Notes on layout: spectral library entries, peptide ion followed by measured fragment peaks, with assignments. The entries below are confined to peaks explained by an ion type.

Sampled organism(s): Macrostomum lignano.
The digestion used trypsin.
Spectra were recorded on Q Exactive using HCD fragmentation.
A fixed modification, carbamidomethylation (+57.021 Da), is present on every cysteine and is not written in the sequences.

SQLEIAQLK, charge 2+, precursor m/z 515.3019
101.071 <5> = imm Q
129.102 <5> = y1-H2O
147.113 <6> = y1
199.071 <8> = b2-NH3
216.098 <100> = b2
260.197 <17> = y2
313.187 <19> = int IAQ
356.219 <6> = int LEI
371.230 <6> = y3-NH3
388.255 <10> = y3
459.291 <26> = y4
572.376 <21> = y5
701.418 <22> = y6
814.505 <36> = y7
925.537 <7> = y8-NH3
ID confidence: near certain, 99%